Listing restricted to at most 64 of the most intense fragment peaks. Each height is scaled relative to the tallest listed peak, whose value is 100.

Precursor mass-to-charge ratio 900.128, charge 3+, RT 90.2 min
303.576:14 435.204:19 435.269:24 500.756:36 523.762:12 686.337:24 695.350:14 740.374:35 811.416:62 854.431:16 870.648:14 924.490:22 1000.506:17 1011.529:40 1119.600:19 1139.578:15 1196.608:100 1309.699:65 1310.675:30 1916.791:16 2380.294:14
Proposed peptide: QDATSTITSIASNVIGQSLAW(+3.99)DFIR [weak, 40%]
Measured neutral mass: 2697.362 Da
Fragment ions: y_3 at 435.27, y_5 at 740.37, y_6 at 811.42, y_7 at 924.49, y_8 at 1011.53, y_9 at 1139.58, y_10 at 1196.61, y_11 at 1309.70, b_10-H2O at 1000.51

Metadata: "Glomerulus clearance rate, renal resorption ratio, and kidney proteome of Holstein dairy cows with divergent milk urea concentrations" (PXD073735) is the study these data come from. The sample analysed here came from Bos taurus. The sample: strain: German Holstein; material: kidney cortex and medulla; medium: total mixed ration, 15% crude protein. Proteins were digested with trypsin. What were the spectra measured on? Q Exactive HF.